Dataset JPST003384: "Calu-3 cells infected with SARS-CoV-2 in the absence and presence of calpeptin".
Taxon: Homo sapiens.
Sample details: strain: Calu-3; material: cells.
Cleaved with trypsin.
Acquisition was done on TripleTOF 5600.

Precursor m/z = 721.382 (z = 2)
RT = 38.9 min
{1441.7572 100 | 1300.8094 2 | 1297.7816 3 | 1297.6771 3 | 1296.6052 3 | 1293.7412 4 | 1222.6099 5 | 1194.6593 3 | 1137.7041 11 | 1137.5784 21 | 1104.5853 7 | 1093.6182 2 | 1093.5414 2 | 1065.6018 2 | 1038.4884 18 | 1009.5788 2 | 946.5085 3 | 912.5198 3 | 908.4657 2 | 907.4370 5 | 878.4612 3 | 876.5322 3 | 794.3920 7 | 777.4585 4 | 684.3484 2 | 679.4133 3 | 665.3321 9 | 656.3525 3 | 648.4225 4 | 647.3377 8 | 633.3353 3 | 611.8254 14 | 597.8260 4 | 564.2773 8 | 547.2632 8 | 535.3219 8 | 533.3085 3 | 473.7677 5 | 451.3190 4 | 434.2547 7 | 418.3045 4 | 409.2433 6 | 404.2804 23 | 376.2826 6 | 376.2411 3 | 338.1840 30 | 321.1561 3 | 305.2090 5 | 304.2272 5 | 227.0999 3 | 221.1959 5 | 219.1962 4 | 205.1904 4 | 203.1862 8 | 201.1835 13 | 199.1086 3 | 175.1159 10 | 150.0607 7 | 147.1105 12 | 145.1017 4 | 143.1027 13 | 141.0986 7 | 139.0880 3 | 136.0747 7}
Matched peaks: y1 175.12, y2 338.18, y4 564.28, y5 665.33, y7 907.44, y8 1038.49, b1 404.28, b2 535.32, b4 777.46, b7 1104.59, y2-NH3 321.16, a1 376.28, precursor 1441.76, immonium Y 136.07
Peptide matches:
- [+304.2054]-VMLETPEYR	99%
Modified residues: an iTRAQ 8-plex tag on the N-terminus
Calculated mass: 1440.7590 Da
Share of listed intensity explained: 47%
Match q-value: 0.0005